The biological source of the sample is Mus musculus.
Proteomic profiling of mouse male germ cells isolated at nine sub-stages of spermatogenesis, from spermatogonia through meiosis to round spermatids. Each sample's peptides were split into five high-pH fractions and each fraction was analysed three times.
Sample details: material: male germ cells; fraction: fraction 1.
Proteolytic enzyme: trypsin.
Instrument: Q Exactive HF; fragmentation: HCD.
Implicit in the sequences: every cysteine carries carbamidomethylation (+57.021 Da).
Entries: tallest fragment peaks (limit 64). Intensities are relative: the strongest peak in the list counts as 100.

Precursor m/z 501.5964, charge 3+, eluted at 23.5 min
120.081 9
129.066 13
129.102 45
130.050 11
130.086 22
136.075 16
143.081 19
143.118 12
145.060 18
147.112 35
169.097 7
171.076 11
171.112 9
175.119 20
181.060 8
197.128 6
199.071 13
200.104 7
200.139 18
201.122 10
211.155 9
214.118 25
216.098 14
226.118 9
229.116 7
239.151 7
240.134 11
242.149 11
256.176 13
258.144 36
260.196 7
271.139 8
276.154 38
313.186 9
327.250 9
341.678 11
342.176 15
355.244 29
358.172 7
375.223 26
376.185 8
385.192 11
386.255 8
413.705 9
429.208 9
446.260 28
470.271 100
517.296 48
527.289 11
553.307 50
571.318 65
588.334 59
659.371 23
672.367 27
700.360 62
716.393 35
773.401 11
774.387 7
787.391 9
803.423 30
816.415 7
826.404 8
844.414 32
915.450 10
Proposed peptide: RVVDTESGAAAAVEK (99%)
Molecular formula: C62H107N19O24; Mass error: -4.2 ppm; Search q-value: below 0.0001; Protein match: DNA (cytosine-5)-methyltransferase 1 (Dnmt1, P13864)
Interpreted peaks:
120.081 b2-NH3^2
129.066 int GA
129.102 y1-H2O
130.086 y1-NH3
143.081 int AA
143.118 int AV-CO
145.060 int SG
147.112 y1
171.112 int AV
200.104 int GAA
201.122 int VE-CO
214.118 int AAA
216.098 int SGA
229.116 int VE
239.151 b2-NH3
242.149 int AAV
256.176 b2
258.144 y2-H2O
271.139 int GAAA
276.154 y2
313.186 int AAAV
327.250 a3
341.678 b6-H2O^2
355.244 b3
375.223 y3
385.192 b7-H2O^2
413.705 b8-H2O^2
446.260 y4
470.271 b4
517.296 y5
553.307 b5-H2O
571.318 b5
588.334 y6
659.371 y7
672.367 a6
700.360 b6
716.393 y8
787.391 b7
803.423 y9
816.415 a8
826.404 b8-H2O
844.414 b8
915.450 b9